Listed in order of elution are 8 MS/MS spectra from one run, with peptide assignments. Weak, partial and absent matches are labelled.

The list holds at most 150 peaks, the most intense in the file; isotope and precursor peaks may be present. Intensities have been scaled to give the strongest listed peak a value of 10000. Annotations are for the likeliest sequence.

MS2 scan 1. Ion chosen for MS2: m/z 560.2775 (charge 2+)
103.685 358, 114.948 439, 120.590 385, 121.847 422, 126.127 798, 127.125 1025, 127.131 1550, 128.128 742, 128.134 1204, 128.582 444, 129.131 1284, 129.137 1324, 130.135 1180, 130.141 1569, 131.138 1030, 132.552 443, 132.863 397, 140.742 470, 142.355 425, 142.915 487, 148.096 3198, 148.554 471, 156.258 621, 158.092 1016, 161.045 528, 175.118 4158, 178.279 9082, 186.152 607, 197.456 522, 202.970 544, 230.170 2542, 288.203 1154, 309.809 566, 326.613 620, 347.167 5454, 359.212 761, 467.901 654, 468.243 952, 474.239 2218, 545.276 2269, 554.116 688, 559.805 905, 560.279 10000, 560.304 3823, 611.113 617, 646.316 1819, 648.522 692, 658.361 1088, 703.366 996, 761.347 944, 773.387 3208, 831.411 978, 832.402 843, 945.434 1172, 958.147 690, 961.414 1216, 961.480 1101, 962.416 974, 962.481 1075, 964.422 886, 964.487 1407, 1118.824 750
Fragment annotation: p++ at 560.279, y3 at 347.167, y1 at 175.118, b5 at 773.387, cleaved tag at 230.170, b3 at 545.276, b2 at 474.239, y6 at 646.316, reporter at 130.141, reporter at 127.131, reporter at 129.137, reporter at 129.131, reporter at 128.134, reporter at 130.135, b7 at 945.434, b4 at 658.361, reporter at 131.138, reporter at 127.125, y1-NH3 at 158.092, y7 at 761.347, reporter at 126.127, b1 at 359.212, reporter at 128.128
Peptide matches:
#1 [TMT6plex]-EDAIDGDR [near certain, 99%]
Explained intensity: 54% | Bonds covered: 6 of 7 | Termini: one end was not made by the enzyme | Order taken from the database: G6-D7

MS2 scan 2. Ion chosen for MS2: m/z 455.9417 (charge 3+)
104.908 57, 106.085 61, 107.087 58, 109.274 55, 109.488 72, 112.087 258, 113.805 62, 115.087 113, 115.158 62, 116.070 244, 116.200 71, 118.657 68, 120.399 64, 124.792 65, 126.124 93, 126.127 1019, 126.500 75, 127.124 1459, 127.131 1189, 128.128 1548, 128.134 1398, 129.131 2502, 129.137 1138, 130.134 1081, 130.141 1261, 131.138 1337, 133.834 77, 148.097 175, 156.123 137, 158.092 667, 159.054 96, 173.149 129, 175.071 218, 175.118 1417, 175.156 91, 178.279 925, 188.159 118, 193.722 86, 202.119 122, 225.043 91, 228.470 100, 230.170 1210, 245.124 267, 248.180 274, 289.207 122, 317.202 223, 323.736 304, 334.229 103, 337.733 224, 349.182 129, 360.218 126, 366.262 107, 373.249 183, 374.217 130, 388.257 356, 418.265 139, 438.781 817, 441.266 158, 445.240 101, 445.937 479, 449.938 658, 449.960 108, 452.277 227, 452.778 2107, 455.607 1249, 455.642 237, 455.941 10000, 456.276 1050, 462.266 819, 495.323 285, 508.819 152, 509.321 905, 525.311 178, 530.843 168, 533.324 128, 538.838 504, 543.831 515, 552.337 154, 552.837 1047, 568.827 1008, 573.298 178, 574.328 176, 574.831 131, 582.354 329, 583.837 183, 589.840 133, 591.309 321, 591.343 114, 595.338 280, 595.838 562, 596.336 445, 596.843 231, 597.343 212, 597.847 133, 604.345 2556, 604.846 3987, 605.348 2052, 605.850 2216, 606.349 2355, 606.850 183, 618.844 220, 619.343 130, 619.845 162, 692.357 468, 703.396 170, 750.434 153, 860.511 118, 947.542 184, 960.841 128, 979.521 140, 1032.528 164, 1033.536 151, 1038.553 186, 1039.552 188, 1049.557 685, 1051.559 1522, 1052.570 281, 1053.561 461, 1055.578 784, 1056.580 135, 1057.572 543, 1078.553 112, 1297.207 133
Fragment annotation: p+++ at 455.941, reporter at 129.131, b4++ at 452.778, reporter at 128.128, reporter at 127.124, y1 at 175.118, reporter at 128.134, reporter at 131.138, reporter at 130.141, cleaved tag at 230.170, reporter at 127.131, reporter at 129.137, reporter at 130.134, p+++ isotope at 456.276, b6++ at 552.837, reporter at 126.127, b5++ at 509.321, y4 at 462.266, y1-NH3 at 158.092, p-H2O+++ at 449.938, b6-H2O++ at 543.831, y6 at 692.357, b3++ at 388.257, y5 at 591.309, y2-NH3 at 245.124, imm. R-NH3 at 112.087, b2++ at 337.733, b1 at 317.202, y5-H2O at 573.298, y7++ at 525.311, y3 at 349.182, a1 at 289.207, y4-NH3 at 445.240, reporter at 126.124
Peptide matches:
#1 [TMT6plex]-SK[TMT6plex]TELSSR [near certain, 99%]
Explained intensity: 53% | Bonds covered: 7 of 7 | Termini: one end was not made by the enzyme | Order taken from the database: none

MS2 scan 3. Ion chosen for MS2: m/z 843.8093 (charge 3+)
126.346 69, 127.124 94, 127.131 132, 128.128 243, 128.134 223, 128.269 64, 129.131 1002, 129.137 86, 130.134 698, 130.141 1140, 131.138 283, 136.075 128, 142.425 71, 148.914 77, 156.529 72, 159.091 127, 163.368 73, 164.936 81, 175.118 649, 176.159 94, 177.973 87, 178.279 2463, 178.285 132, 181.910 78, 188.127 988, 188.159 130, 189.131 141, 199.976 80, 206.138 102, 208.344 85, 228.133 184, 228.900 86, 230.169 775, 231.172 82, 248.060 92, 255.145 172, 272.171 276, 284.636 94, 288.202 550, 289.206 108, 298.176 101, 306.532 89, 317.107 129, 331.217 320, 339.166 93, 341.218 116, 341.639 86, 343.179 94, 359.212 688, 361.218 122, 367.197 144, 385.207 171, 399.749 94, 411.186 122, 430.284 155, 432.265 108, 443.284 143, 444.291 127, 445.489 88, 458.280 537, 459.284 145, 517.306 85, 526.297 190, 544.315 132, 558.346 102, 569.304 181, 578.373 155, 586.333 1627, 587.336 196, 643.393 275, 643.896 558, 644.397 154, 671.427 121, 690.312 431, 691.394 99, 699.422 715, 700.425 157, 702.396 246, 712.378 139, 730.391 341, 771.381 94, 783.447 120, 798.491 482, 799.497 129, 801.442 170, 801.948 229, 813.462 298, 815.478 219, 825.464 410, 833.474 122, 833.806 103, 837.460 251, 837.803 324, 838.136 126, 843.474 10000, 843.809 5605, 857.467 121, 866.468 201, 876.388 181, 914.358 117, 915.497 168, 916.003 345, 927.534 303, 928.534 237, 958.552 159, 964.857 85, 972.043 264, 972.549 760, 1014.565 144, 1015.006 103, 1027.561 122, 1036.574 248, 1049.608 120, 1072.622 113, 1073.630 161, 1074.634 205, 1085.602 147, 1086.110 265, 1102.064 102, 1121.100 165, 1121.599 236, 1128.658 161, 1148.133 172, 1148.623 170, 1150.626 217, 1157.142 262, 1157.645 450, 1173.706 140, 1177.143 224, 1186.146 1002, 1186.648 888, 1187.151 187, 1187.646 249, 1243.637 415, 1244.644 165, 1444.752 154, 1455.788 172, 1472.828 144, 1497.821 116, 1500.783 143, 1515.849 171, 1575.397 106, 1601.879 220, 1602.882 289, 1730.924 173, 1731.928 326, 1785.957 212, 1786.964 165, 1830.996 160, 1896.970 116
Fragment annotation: p+++ at 843.809, b3 at 586.333, reporter at 130.141, reporter at 129.131, cleaved tag at 230.169, y17++ at 972.549, y7 at 699.422, reporter at 130.134, b1 at 359.212, y2 at 288.202, b2 at 458.280, b13++ at 916.003, a1 at 331.217, reporter at 131.138, y19++ at 1086.110, y18++ at 1036.574, reporter at 128.128, reporter at 128.134, b3 isotope at 587.336, internal GDLV at 385.207, b13 at 1830.996, y7 isotope at 700.425, y9++ at 578.373, a2 at 430.284, b2 isotope at 459.284, reporter at 127.131, internal SGGD at 317.107, y18-H2O++ at 1027.561, y2 isotope at 289.206, a3 at 558.346, reporter at 127.124, reporter at 129.137, cleaved tag isotope at 231.172
Peptide matches:
#1 [TMT6plex]-EVQMVESGGDLVK[TMT6plex]PGGSLRL [toss-up, 45%]

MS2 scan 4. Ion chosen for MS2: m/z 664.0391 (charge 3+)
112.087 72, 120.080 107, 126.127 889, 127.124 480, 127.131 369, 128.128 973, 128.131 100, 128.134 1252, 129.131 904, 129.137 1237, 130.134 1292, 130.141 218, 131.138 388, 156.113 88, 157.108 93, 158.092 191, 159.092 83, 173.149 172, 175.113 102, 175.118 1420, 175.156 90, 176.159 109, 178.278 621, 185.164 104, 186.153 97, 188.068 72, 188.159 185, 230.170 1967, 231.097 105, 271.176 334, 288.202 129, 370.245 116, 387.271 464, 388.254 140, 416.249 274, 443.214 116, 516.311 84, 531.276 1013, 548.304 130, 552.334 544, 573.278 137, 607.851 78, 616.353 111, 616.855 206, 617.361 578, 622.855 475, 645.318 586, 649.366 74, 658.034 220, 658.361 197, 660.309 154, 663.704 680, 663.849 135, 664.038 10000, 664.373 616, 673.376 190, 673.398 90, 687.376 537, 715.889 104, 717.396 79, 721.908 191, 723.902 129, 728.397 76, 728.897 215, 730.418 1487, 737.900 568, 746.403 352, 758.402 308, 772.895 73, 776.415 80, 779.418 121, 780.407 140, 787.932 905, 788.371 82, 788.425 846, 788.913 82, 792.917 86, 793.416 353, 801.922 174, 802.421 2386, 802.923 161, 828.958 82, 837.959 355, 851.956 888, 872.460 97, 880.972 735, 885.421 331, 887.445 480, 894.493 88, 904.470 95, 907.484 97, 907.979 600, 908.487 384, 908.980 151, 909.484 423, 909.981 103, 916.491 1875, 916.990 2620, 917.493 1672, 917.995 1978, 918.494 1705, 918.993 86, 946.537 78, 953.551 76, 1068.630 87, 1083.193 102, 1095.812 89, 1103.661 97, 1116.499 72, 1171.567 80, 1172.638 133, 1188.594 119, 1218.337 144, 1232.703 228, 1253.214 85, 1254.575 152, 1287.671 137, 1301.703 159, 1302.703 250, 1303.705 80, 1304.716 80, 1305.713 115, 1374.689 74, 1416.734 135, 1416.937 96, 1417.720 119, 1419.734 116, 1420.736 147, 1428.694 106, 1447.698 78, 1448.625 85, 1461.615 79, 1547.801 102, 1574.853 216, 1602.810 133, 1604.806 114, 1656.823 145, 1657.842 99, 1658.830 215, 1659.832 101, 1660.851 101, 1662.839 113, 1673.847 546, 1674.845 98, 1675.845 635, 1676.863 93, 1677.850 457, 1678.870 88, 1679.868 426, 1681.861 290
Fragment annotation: p+++ at 664.038, b9++ at 802.421, cleaved tag at 230.170, y10++ at 730.418, y1 at 175.118, reporter at 130.134, reporter at 128.134, reporter at 129.137, b2 at 531.276, reporter at 128.128, y11++ at 787.932, reporter at 129.131, reporter at 126.127, b10++ at 851.956, p+++ isotope at 664.373, b3 at 645.318, y5 at 617.361, b8++ at 737.900, y7++ at 552.334, b7++ at 687.376, b5 at 887.445, reporter at 127.124, b6++ at 622.855, y3 at 387.271, reporter at 131.138, reporter at 127.131, b9-H2O++ at 793.416, y6 at 746.403, y2-NH3 at 271.176, b4 at 758.402, b1 at 416.249, y8 at 1232.703, p-H2O+++ at 658.034, reporter at 130.141, y11 at 1574.853, b8-H2O++ at 728.897, y8++ at 616.855, y1-NH3 at 158.092, y10-NH3++ at 721.908, b9++ isotope at 802.923, a1 at 388.254, y2 at 288.202, y11-NH3++ at 779.418, y3-NH3 at 370.245, internal EK[TMT6plex]E at 616.353, internal ET at 231.097, reporter at 128.131, y7 at 1103.661, y1-H2O at 157.108, y9++ at 673.398, y4 at 516.311, imm. W at 159.092, internal EK[TMT6plex]ET at 717.396, y8-H2O++ at 607.851, y6-H2O at 728.397, imm. R-NH3 at 112.087
Peptide matches:
#1 [TMT6plex]-WDNLEK[TMT6plex]ETEVLR [near certain, 99%]
Explained intensity: 60% | Bonds covered: 11 of 11 | Termini: one end was not made by the enzyme | Order taken from the database: none

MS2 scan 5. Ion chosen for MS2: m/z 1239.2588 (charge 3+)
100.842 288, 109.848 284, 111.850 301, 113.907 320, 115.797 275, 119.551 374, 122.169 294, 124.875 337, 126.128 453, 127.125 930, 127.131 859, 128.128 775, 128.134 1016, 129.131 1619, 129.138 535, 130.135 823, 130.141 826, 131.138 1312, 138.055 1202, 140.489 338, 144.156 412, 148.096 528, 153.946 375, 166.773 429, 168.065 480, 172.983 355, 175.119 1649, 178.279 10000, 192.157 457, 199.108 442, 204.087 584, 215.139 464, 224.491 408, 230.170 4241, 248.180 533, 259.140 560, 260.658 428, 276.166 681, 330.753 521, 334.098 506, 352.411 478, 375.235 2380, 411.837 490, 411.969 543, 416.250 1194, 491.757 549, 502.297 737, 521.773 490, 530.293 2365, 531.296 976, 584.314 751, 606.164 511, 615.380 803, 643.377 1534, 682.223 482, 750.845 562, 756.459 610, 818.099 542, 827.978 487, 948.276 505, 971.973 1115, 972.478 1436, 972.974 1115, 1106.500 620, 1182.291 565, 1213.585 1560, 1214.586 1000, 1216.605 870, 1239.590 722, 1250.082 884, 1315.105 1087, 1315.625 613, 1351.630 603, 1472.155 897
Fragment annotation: cleaved tag at 230.170, y3 at 375.235, b2 at 530.293, y1 at 175.119, reporter at 129.131, y10 at 1213.585, b3 at 643.377, y16++ isotope at 972.478, reporter at 131.138, b1 at 416.250, y16++ at 971.973, y16++ 2nd isotope at 972.974, reporter at 128.134, y10 isotope at 1214.586, b2 isotope at 531.296, reporter at 127.125, y21++ at 1250.082, b8 at 1216.605, reporter at 127.131, reporter at 130.141, reporter at 130.135, a3 at 615.380, reporter at 128.128, a2 at 502.297, y2 at 276.166, b4 at 756.459, y2-NH3 at 259.140, reporter at 129.138, reporter at 126.128
Peptide matches:
#1 [TMT6plex]-WNILESDEPTENDAQC[Carbamidomethyl]LTRPYYSNVDVTR picked at isotope +1 [very likely, 90%]
Explained intensity: 52% | Bonds covered: 10 of 28 | Order taken from the database: E5-E8, P9-D13, A14-R19, P20-D26

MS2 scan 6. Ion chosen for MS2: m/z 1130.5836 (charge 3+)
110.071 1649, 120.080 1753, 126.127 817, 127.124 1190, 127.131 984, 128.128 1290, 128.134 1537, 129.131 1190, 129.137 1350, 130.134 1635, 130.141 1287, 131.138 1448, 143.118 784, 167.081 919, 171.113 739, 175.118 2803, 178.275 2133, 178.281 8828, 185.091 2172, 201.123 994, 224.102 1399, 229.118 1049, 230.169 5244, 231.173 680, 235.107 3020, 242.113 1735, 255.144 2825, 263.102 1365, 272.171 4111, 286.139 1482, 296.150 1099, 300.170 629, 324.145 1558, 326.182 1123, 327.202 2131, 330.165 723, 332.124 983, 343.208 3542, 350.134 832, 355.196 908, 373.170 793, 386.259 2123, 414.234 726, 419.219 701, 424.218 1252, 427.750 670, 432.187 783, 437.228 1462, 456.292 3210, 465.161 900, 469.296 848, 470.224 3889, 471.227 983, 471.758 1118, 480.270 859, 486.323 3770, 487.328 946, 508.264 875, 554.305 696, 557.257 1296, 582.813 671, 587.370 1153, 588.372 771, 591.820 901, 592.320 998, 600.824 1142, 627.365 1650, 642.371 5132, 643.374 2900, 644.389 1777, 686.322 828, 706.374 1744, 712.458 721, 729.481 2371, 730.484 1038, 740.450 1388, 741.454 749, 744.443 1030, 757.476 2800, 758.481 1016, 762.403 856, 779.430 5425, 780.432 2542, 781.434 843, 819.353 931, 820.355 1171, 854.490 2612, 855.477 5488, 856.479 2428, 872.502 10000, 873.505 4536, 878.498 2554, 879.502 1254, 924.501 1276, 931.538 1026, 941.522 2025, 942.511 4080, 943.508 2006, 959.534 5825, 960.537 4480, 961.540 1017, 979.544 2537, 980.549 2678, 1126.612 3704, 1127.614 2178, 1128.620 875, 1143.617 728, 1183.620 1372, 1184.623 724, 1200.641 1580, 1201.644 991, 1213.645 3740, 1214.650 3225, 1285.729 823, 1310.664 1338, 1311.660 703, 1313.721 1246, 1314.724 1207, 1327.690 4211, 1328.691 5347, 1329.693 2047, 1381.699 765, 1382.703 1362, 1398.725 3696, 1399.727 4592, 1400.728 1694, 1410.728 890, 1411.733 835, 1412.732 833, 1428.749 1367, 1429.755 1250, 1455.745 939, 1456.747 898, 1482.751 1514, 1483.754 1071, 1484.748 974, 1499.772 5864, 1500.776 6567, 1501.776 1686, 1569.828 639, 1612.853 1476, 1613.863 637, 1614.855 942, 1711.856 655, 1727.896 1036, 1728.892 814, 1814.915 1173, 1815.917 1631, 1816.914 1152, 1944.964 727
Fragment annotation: b6 at 872.502, y13 isotope at 1500.776, y13 at 1499.772, b7 at 959.534, b6-NH3 at 855.477, y6 at 779.430, y11 isotope at 1328.691, cleaved tag at 230.169, y5 at 642.371, y12 isotope at 1399.727, b6 isotope at 873.505, b7 isotope at 960.537, y11 at 1327.690, y2 at 272.171, b7-NH3 at 942.511, internal PSGID at 470.224, b2 at 486.323, y10 at 1213.645, y9 at 1126.612, y12 at 1398.725, y3 at 343.208, y10 isotope at 1214.650, y4 at 456.292, internal FS at 235.107, y5 isotope at 643.374, y2-NH3 at 255.144, y1 at 175.118, b5 at 757.476, y8 isotope at 980.549, b6-H2O at 854.490, y7 at 878.498, y6 isotope at 780.432, y8 at 979.544, b6-NH3 isotope at 856.479, a5 at 729.481, y9 isotope at 1127.614, internal SP at 185.091, y11 2nd isotope at 1329.693, b7-H2O at 941.522, b7-NH3 isotope at 943.508, b4 at 644.389, imm. F at 120.080, internal PSG at 242.113, y12 2nd isotope at 1400.728, y13 2nd isotope at 1501.776, b4-NH3 at 627.365, imm. H at 110.071, reporter at 130.134, y16 isotope at 1815.917, b10 at 1200.641, internal HW at 324.145, reporter at 128.134, y13-NH3 at 1482.751, internal GLD at 286.139, y14 at 1612.853, internal HWI at 437.228, reporter at 131.138, internal PSG-H2O at 224.102, b5-NH3 at 740.450, b10-NH3 at 1183.620, b12 at 1428.749, internal DF at 263.102, reporter at 129.137, y11-NH3 at 1310.664, reporter at 128.128, reporter at 130.141, y7 isotope at 879.502, b12 isotope at 1429.755, b11 at 1313.721, b11 isotope at 1314.724, reporter at 127.124, reporter at 129.131, y16 at 1814.915, b3 at 587.370, y16 2nd isotope at 1816.914, b10++ at 600.824, y3-NH3 at 326.182, b7-NH3++ at 471.758, internal HW-CO at 296.150, y13-NH3 isotope at 1483.754, internal LD at 229.118, a5 isotope at 730.484, y15 at 1727.896, a7 at 931.538, b7 2nd isotope at 961.540, b5 isotope at 758.481, b10-H2O++ isotope at 592.320, internal TV at 201.123, b10 isotope at 1201.644, reporter at 127.131, internal DFS-H2O at 332.124, internal PSGID isotope at 471.227, y13-NH3 2nd isotope at 1484.748, b2 isotope at 487.328, y14 2nd isotope at 1614.855, internal SP-H2O at 167.081, internal PSGI at 355.196, b10-H2O++ at 591.820, internal DFSD at 465.161, b12-H2O at 1410.728, internal HWIA at 508.264, y9 2nd isotope at 1128.620, b7++ at 480.270, y6-NH3 at 762.403, b2-NH3 at 469.296, y6 2nd isotope at 781.434, b12-H2O isotope at 1411.733, b12-H2O 2nd isotope at 1412.732, internal DFS at 350.134, a11 at 1285.729, reporter at 126.127, y15 isotope at 1728.892, internal GLDS at 373.170, internal GL-CO at 143.118, b3 isotope at 588.372, y12-NH3 at 1381.699, b5-NH3 isotope at 741.454, internal GL at 171.113, b9 at 1143.617, y17-NH3 at 1944.964, b10-NH3 isotope at 1184.623, internal DIT at 330.165, y11-NH3 isotope at 1311.660, cleaved tag isotope at 231.173, b6-H2O++ at 427.750, y14 isotope at 1613.863, internal WI at 300.170
Peptide matches:
#1 QK[TMT6plex]TGLDSPSGIDFSDITANSFTVHWIAPR [near certain, 99%]
Explained intensity: 88% | Bonds covered: 26 of 28 | Order taken from the database: Q1-K2, P8-S9

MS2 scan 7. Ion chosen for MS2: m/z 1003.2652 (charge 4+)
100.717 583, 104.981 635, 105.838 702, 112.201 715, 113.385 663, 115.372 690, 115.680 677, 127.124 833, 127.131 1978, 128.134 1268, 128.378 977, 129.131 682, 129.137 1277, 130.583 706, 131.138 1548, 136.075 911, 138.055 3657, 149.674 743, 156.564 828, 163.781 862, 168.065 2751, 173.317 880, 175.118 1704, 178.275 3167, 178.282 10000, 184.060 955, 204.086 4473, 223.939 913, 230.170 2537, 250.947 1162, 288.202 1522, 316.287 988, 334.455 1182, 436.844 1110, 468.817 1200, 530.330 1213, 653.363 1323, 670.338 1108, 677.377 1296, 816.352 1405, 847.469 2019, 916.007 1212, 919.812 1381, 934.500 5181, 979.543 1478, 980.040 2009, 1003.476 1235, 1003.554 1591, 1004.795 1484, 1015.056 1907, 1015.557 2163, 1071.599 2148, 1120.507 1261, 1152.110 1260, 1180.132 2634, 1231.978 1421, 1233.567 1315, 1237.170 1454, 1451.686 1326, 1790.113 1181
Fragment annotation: y8 at 934.500, b16++ at 1180.132, cleaved tag at 230.170, b13++ isotope at 1015.557, b14++ at 1071.599, y7 at 847.469, b12++ isotope at 980.040, reporter at 127.131, b13++ at 1015.056, y1 at 175.118, reporter at 131.138, y2 at 288.202, b12++ at 979.543, y12 at 1451.686, b12+++ at 653.363, reporter at 129.137, reporter at 128.134, y4 at 530.330, imm. Y at 136.075, reporter at 127.124, reporter at 129.131
Peptide matches:
#1 [TMT6plex]-TNYIGHK[Succinyl]TK[TMT6plex]DLQAIC[Carbamidomethyl]GISC[Carbamidomethyl]DELSSMVLELR [long shot, 30%]

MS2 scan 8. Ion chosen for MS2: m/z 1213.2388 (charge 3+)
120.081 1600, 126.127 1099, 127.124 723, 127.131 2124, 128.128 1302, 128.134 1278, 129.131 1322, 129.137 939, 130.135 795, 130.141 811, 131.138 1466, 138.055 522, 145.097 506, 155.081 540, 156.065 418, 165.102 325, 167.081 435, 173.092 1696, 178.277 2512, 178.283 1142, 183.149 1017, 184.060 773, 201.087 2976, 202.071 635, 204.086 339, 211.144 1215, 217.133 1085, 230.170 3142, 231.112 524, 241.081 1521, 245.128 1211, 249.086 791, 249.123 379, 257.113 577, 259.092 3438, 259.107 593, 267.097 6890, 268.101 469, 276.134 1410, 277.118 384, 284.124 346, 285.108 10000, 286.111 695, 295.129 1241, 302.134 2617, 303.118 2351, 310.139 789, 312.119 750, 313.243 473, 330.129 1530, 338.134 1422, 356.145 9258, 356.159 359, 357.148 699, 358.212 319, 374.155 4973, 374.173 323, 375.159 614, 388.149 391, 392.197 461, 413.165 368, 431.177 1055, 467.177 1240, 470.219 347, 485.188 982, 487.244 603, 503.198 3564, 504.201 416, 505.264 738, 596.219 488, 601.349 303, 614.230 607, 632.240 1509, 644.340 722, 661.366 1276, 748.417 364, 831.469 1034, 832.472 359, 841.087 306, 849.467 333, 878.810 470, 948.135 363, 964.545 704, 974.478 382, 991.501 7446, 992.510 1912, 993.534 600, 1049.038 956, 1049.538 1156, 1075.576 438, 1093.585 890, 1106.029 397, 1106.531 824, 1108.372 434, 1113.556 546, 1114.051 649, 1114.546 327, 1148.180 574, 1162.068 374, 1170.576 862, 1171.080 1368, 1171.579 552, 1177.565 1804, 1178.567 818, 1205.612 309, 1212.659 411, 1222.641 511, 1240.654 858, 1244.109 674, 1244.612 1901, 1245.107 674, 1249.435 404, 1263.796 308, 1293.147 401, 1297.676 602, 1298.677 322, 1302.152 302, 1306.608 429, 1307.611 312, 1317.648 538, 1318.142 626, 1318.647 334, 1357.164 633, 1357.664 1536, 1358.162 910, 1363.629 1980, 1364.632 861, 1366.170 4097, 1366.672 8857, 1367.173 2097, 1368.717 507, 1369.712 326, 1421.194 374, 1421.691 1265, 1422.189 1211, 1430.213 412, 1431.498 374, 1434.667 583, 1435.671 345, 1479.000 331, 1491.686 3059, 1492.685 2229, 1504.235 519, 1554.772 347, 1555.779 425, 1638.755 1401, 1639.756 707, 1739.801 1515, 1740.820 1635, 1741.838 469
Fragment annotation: y8 at 991.501, cleaved tag at 230.170, y14 at 1491.686, y14 isotope at 1492.685, reporter at 127.131, y12 at 1363.629, y8 isotope at 992.510, y10 at 1177.565, imm. F at 120.081, y16 at 1739.801, reporter at 131.138, y15 at 1638.755, reporter at 129.131, reporter at 128.128, reporter at 128.134, y5 at 661.366, y2 at 295.129, reporter at 126.127, y7 at 831.469, reporter at 129.137, y12 isotope at 1364.632, y9 at 1106.531, y10 isotope at 1178.567, reporter at 130.141, reporter at 130.135, y4 at 505.264, reporter at 127.124, y5-NH3 at 644.340, y15 isotope at 1639.756, y8-H2O++ at 487.244, y13 at 1434.667, y11 at 1306.608, y2-H2O at 277.118, y8-NH3 at 974.478, y7 isotope at 832.472, y13 isotope at 1435.671, y11 isotope at 1307.611
Peptide matches:
#1 [TMT6plex]-TTAEEFQPFFNEK[Succinyl]TFGAGEADC[Carbamidomethyl]GLRPLFE [toss-up, 40%]

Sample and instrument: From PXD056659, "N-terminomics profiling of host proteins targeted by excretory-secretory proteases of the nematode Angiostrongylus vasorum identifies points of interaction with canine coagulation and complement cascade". The study covers Canis lupus familiaris and Angiostrongylus vasorum. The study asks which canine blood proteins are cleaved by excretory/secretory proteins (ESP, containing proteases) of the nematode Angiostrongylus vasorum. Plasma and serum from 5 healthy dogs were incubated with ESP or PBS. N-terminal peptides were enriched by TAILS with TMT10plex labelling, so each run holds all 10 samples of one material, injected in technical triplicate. Sample conditions: material: serum; health: healthy; tmt channels: Angiostrongylus vasorum ESP-treated and PBS control, 5 dogs each; extract: post-polymer N-terminal peptides (TAILS). Proteins were digested with trypsin. Instrument: Orbitrap Fusion Lumos, HCD.